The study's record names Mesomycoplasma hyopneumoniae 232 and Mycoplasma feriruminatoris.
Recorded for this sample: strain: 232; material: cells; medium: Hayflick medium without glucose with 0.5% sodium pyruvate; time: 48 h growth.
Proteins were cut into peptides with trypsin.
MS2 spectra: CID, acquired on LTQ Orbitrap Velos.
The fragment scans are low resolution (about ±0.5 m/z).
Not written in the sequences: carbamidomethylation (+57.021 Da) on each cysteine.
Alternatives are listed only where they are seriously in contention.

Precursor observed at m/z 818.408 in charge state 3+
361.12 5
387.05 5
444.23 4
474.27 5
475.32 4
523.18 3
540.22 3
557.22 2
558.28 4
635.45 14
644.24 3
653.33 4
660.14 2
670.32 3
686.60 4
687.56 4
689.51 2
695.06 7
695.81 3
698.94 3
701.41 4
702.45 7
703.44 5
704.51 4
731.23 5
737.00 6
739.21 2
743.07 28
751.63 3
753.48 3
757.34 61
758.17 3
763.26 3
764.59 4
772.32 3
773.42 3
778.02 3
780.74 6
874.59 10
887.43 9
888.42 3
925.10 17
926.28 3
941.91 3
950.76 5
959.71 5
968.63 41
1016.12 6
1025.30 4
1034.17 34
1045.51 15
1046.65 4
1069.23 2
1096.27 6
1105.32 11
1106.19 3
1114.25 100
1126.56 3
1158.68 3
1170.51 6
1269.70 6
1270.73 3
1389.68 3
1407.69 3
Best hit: IICMSTGYIQQIGTPTELYHK (0.99)
Monoisotopic mass: 2452.2131 Da
Explained intensity: 53%
Backbone bonds with an ion: 11 of 20
Ions assigned:
743.07 y19³⁺
763.26 b7
764.59 y13²⁺
874.59 y15²⁺
887.43 y7
888.42 y7 M+1
925.10 y16²⁺
968.63 y17²⁺
1034.17 y18²⁺
1045.51 y9
1046.65 y9 M+1
1105.32 y19-H2O²⁺ or y19-NH3²⁺
1114.25 y19²⁺
1158.68 y10
1170.51 y20²⁺